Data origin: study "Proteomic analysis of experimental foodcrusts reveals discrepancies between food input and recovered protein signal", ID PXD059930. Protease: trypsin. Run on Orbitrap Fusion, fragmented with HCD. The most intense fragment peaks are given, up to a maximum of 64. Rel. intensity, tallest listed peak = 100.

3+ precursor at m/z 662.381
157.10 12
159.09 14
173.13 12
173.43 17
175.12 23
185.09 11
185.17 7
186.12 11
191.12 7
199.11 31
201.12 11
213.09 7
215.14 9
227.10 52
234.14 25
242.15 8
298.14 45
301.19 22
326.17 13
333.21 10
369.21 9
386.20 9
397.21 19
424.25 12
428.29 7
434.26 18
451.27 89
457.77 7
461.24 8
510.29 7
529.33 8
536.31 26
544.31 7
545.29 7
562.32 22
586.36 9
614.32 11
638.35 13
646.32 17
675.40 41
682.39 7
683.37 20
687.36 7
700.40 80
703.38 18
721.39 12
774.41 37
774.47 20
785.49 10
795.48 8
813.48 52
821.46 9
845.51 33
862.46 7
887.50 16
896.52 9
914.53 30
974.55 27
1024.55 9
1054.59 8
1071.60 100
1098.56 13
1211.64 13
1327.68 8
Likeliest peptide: KVTVTGNITPEAVLQTVSK, secure, 99%
Bond coverage: 14 of 18 | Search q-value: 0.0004 | From protein: HMA domain-containing protein (BVRB_4g095130, A0A0J8BBC3) | Protein positions: 41-59 | Neutral mass: 1984.121 Da
Fragment annotation:
157.10 12 ?
159.09 14 ?
173.13 12 internal VT-CO
173.43 17 ?
175.12 23 ?
185.09 11 ?
185.17 7 ?
186.12 11 ?
191.12 7 ?
199.11 31 internal TP
201.12 11 internal VT
213.09 7 ?
215.14 9 internal IT
227.10 52 internal PE
234.14 25 y2
242.15 8 internal LQ
298.14 45 internal PEA
301.19 22 ?
326.17 13 ?
333.21 10 y3
369.21 9 ?
386.20 9 internal TGNI
397.21 19 internal PEAV
424.25 12 ?
428.29 7 b4
434.26 18 y4
451.27 89 ?
457.77 7 b9(2+)
461.24 8 ?
510.29 7 internal PEAVL
529.33 8 b5
536.31 26 y10(2+)
544.31 7 y5-H2O
545.29 7 y5-NH3
562.32 22 y5
586.36 9 b6
614.32 11 ?
638.35 13 internal PEAVLQ
646.32 17 ?
675.40 41 y6
682.39 7 b7-H2O
683.37 20 b7-NH3
687.36 7 ?
700.40 80 b7
703.38 18 ?
721.39 12 ?
774.41 37 ?
774.47 20 y7
785.49 10 a8
795.48 8 b8-H2O
813.48 52 b8
821.46 9 ?
845.51 33 y8
862.46 7 ?
887.50 16 ?
896.52 9 b9-H2O
914.53 30 b9
974.55 27 y9
1024.55 9 ?
1054.59 8 y10-NH3
1071.60 100 y10
1098.56 13 ?
1211.64 13 ?
1327.68 8 ?